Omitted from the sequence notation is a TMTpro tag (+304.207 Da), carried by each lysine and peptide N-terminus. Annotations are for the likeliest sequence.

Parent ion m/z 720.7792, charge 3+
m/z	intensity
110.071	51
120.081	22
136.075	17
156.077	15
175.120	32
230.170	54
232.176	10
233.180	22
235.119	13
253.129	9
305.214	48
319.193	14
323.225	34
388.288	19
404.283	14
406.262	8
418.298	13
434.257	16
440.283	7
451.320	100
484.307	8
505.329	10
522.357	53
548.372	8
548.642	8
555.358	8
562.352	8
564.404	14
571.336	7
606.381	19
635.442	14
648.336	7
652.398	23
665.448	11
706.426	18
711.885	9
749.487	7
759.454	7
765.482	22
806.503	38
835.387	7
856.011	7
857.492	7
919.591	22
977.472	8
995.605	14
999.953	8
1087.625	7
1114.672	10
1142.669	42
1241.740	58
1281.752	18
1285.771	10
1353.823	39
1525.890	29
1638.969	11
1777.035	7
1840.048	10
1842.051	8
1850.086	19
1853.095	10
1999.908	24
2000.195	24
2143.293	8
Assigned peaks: y1 451.320; y2 522.357; y3 635.442; y4 749.487; y5 806.503; y6 919.591; b1 434.257; b3 995.605; b4 1142.669; b5 1241.740; b7^2 706.426; b8 1525.890; b9 1638.969; y2-NH3 505.329; a1 406.262; a4 1114.672; imm(F) 120.081; intact tag 305.214
Interpretation: EKEFVLGNLAK (confident)
Modifications: only the fixed ones | Molecular formula: C81[13C]21H169N17[15N]6O26 | Precursor mass error: +1.0 ppm | Protein: Alanine aminotransferase 2 (Gpt2, Q8BGT5) | Observed mass: 2159.316 Da

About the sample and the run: Material from Mus musculus was analysed. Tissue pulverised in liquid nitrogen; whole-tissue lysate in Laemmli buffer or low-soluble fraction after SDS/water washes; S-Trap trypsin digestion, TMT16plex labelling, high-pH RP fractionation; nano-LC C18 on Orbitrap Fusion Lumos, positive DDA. Sample conditions: strain: C57BL/6J; genotype: wild type; mixed in run: ages 6, 15, 24 and 30 months. Proteins were subjected to digestion with trypsin. Spectrometer: Orbitrap Fusion Lumos.